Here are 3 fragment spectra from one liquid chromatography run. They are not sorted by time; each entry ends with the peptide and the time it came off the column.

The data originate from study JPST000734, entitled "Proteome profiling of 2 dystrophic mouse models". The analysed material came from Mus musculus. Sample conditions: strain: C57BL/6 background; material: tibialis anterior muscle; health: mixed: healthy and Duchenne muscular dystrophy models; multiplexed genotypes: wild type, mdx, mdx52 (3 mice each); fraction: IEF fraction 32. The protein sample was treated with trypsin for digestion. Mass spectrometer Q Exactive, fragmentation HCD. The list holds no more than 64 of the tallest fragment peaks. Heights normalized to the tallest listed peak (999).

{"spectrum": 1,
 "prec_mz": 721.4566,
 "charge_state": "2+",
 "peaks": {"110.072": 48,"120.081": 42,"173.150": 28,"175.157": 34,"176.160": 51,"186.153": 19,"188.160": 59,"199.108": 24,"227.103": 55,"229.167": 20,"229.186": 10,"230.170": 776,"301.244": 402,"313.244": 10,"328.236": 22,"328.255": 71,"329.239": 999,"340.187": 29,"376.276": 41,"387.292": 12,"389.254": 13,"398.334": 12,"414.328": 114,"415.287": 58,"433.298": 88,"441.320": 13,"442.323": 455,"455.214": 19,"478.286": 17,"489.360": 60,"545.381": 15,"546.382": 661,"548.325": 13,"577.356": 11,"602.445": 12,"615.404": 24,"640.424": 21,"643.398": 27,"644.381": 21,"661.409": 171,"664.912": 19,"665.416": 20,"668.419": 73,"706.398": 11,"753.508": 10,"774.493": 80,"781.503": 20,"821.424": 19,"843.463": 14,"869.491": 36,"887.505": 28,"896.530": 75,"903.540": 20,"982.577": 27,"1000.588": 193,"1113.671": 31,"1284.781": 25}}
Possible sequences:
1. (tmt)-VIPELK(succ)GK(tmt) - 90%
Ions assigned: 199.108: int. PE-CO, 227.103: int. PE, 230.170: cleaved tag, 301.244: a1, 329.239: b1, 340.187: int. IPE, 376.276: y1, 414.328: a2, 415.287: y2-H2O, 433.298: y2, 442.323: b2, 640.424: a4, 643.398: y3-H2O, 644.381: y3-NH3, 661.409: y3, 668.419: b4, 753.508: a5, 774.493: y4, 781.503: b5, 903.540: y5, 982.577: y6-H2O, 1000.588: y6, 1113.671: y7
RT (min): 54.3

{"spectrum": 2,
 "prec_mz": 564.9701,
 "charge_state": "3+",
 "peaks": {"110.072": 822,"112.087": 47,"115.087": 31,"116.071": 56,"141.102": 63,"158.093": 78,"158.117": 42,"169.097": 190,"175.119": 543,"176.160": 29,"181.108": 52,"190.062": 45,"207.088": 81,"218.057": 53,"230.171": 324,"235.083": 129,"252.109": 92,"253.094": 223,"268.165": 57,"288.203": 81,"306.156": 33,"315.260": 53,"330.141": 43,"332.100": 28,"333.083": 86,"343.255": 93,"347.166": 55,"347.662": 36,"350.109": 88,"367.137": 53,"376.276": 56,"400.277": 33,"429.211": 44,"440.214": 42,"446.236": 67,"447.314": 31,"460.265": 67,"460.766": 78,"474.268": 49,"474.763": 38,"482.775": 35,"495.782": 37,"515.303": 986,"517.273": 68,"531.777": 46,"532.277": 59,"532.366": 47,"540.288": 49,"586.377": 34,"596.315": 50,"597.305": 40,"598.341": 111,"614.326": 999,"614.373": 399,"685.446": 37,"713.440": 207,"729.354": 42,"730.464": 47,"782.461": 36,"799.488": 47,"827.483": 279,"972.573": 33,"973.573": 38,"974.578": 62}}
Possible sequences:
1. (tmt)-IGDVVNHDPAVGDR - 99%
Ions assigned: 110.072: H immonium, 112.087: R-NH3 immonium, 141.102: int. PA-CO, 158.093: y1-NH3, 169.097: int. PA, 175.119: y1, 230.171: cleaved tag, 252.109: int. NH, 253.094: int. HD, 268.165: int. PAV, 315.260: a1, 330.141: y3-NH3, 343.255: b1, 347.166: y3, 367.137: int. NHD, 400.277: b2, 429.211: y4-NH3, 440.214: int. PAVGD, 446.236: y4, 482.775: b7++, 515.303: b3, 517.273: y5, 531.777: b8-NH3++, 532.277: b8-NH3++ isotope, 540.288: b8++, 586.377: a4, 596.315: y6-H2O, 597.305: y6-NH3, 614.326: y6, 614.373: b4, 685.446: a5, 713.440: b5, 729.354: y7, 799.488: a6, 827.483: b6
RT (min): 33.1

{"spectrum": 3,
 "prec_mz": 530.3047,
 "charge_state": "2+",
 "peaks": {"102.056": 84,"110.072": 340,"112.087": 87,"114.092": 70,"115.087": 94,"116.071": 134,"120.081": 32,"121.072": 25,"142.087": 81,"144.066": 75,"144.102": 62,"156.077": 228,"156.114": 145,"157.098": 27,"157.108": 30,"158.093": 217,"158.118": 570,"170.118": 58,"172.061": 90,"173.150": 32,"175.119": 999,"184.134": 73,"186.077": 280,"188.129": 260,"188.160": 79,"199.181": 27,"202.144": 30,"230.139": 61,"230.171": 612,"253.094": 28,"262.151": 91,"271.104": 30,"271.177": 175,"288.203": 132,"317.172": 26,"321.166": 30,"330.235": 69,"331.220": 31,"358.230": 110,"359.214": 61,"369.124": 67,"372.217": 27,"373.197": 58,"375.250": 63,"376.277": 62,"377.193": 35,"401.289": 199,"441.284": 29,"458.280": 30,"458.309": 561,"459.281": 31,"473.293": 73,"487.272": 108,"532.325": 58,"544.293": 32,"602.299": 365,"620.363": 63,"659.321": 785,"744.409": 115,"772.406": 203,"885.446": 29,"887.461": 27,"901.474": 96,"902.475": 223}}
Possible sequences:
1. (tmt)-QEN(deam)GILR - 95%
Ions assigned: 102.056: E immonium, 112.087: R-NH3 immonium, 157.108: y1-H2O, 158.093: y1-NH3, 175.119: y1, 230.171: cleaved tag, 271.177: y2-NH3, 288.203: y2, 330.235: a1, 358.230: b1, 401.289: y3, 441.284: y4-NH3, 458.309: y4, 459.281: a2, 487.272: b2, 602.299: b3, 659.321: b4, 744.409: a5, 772.406: b5
RT (min): 27.4